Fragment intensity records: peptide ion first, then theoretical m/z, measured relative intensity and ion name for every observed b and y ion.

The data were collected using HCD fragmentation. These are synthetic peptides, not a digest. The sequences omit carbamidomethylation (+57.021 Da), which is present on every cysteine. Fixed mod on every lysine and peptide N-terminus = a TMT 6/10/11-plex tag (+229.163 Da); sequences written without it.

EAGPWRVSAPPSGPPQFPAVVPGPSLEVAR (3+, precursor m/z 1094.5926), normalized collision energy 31
175.119 60 y(1)
345.224 30 y(3)
359.213 70 b(1)
386.222 20 y(7)++
430.250 40 b(2)
463.259 90 y(9)++
463.756 40 b(6)++
487.271 30 b(3)
512.793 30 y(10)++
513.290 20 b(7)++
556.806 30 b(8)++
587.351 10 y(5)
592.325 80 b(9)++
640.851 100 b(10)++
646.372 40 y(13)++
689.377 20 b(11)++
719.906 30 y(14)++
732.893 70 b(12)++
761.404 270 b(13)++
770.403 20 b(5)
771.436 40 y(7)
809.931 220 b(14)++
828.457 50 y(8)
858.457 40 b(15)++
880.988 310 y(17)++
909.499 40 y(18)++
922.486 649 b(16)++
925.510 909 y(9)
926.505 220 b(6)
996.020 999 b(17)++
1001.541 20 y(20)++
1024.579 250 y(10)
1025.573 80 b(7)
1044.547 50 b(18)++
1050.068 420 y(21)++
1080.065 170 b(19)++
1085.586 80 y(22)++
1112.605 30 b(8)
1123.647 100 y(11)
1129.102 20 y(23)++
1129.600 360 b(20)++
1178.637 30 y(24)++
1179.134 519 b(21)++
1183.642 330 b(9)
1194.684 70 y(12)
1256.171 10 b(23)++
1256.687 30 y(25)++
1280.695 20 b(10)
1291.737 889 y(13)
1438.805 120 y(14)
1462.282 60 y(29)++
1464.780 60 b(12)
1469.277 10 b(27)++
1521.801 140 b(13)
1554.329 10 b(29)++
1663.917 70 y(16)
1760.969 10 y(17)
1843.965 20 b(16)
1991.034 20 b(17)

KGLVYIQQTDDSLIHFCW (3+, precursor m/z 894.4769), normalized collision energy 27
205.097 38 y(1)
365.128 253 y(2)
379.270 114 b(3)++
428.805 303 b(4)++
510.336 544 b(5)++
512.196 164 y(3)
566.878 582 b(6)++
630.908 746 b(7)++
649.255 746 y(4)
694.937 518 b(8)++
745.461 278 b(9)++
762.339 139 y(5)
802.974 354 b(10)++
856.602 76 b(4)
860.488 468 b(11)++
875.423 38 y(6)
904.004 417 b(12)++
960.546 784 b(13)++
962.455 126 y(7)
1017.088 999 b(14)++
1019.665 89 b(5)
1077.482 63 y(8)
1085.617 253 b(15)++
1132.749 76 b(6)
1159.151 51 b(16)++
1192.509 76 y(9)
1260.808 63 b(7)
1293.557 139 y(10)
1421.615 89 y(11)
1549.674 51 y(12)

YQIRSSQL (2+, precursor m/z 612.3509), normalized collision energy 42
132.102 90 y(1)
260.160 30 y(2)
393.234 380 b(1)
395.742 190 b(4)++
439.258 30 b(5)++
482.774 80 b(6)++
521.292 999 b(2)
546.804 110 b(7)++
590.326 140 y(5)
634.376 350 b(3)
703.410 100 y(6)
831.468 120 y(7)
964.541 30 b(6)

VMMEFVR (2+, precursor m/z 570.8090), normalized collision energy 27
175.119 999 y(1)
274.187 40 y(2)
329.239 370 b(1)
421.256 470 y(3)
460.279 100 b(2)
550.298 80 y(4)
591.320 120 b(3)
681.339 70 y(5)
720.362 470 b(4)
812.379 220 y(6)
867.431 370 b(5)
966.499 260 b(6)

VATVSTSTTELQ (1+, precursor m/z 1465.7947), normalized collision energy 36
147.076 40 y(1)
260.160 40 y(2)
329.239 559 b(1)
400.276 619 b(2)
501.323 999 b(3)
600.392 480 b(4)
687.424 370 b(5)
788.472 140 b(6)
875.504 140 b(7)
976.551 70 b(8)
1077.599 50 b(9)
1206.641 90 b(10)
1319.726 30 b(11)

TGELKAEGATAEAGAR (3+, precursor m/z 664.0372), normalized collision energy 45
175.119 889 y(1)
246.156 70 y(2)
303.178 150 y(3)
331.218 230 b(1)
374.215 999 y(4)
388.239 170 b(2)
402.204 20 y(9)++
494.316 330 b(5)++
503.257 90 y(5)
517.282 719 b(3)
529.834 150 b(6)++
574.294 170 y(6)
594.355 270 b(7)++
622.866 340 b(8)++
630.366 270 b(4)
658.385 360 b(9)++
675.342 150 y(7)
680.873 70 y(12)++
708.909 280 b(10)++
737.415 70 y(13)++
744.427 190 b(11)++
746.379 100 y(8)
801.936 10 y(14)++
803.401 649 y(9)
808.948 180 b(12)++
844.467 40 b(13)++
872.978 30 b(14)++
908.496 60 b(15)++
932.443 260 y(10)
1003.480 470 y(11)
1360.738 30 y(12)

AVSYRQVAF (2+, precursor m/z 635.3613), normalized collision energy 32
166.086 316 y(1)
237.123 417 y(2)
301.207 670 b(1)
400.276 544 b(2)
403.740 670 b(5)++
467.769 468 b(6)++
487.308 531 b(3)
517.303 582 b(7)++
552.822 999 b(8)++
620.352 177 y(5)
650.371 619 b(4)
783.415 139 y(6)
806.472 190 b(5)
870.447 531 y(7)
969.515 784 y(8)
1033.599 89 b(7)

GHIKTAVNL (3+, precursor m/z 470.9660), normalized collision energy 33
132.102 100 y(1)
212.629 40 b(2)++
246.145 180 y(2)
287.192 20 b(1)
345.213 20 y(3)
424.251 330 b(2)
447.800 350 b(4)++
498.324 250 b(5)++
533.842 999 b(6)++
537.335 20 b(3)
583.377 569 b(7)++
640.398 370 b(8)++
874.556 10 y(6)

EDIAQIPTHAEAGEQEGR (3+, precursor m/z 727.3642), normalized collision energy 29
175.119 40 y(1)
232.140 120 y(2)
359.213 20 b(1)
361.183 10 y(3)
474.240 170 b(2)
489.242 70 y(4)
542.244 320 y(10)++
587.324 250 b(3)
592.768 40 y(11)++
617.835 110 b(9)++
641.295 330 y(12)++
653.354 100 b(10)++
658.361 360 b(4)
675.306 140 y(6)
697.837 40 y(13)++
717.875 140 b(11)++
746.343 270 y(7)
753.393 50 b(12)++
781.904 20 b(13)++
786.419 999 b(5)
846.426 40 b(14)++
853.926 20 y(16)++
875.385 390 y(8)
899.504 599 b(6)
910.455 20 b(15)++
911.440 10 y(17)++
946.422 569 y(9)
974.976 40 b(16)++
996.556 10 b(7)
1003.487 10 b(17)++
1083.481 180 y(10)
1097.604 130 b(8)
1184.529 160 y(11)
1281.582 579 y(12)
1394.666 20 y(13)